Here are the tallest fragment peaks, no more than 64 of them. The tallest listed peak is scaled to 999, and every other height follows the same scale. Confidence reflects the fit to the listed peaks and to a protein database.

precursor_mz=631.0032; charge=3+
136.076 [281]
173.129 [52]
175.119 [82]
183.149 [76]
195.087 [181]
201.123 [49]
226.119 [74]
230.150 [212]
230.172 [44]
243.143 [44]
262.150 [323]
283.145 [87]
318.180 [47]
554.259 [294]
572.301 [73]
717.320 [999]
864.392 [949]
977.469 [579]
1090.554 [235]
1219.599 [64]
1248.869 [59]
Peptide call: TKSINKEILFYYESR (confident, 99%)
Calculated mass: 1889.9887 Da; Error: -0.5 ppm; Intensity explained: 87%; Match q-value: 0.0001; Organism: Nitrososphaera viennensis; Order taken from the database: T1-K2, S3-K6, Y12-E13
Annotated peaks:
175.119	y1
262.150	y2
554.259	y4
717.320	y5
864.392	y6
977.469	y7
1090.554	y8
1219.599	y9
230.150	b2
173.129	internal-SI-CO
201.123	internal-SI
243.143	internal-NK
136.076	immonium Y

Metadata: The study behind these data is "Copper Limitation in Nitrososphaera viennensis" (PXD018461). The biological material was derived from Nitrososphaera viennensis EN76. Cleaved with trypsin. Tandem mass spectra were obtained on Q Exactive Plus. Fragments with a clear isotope pattern were recalculated as singly charged ions.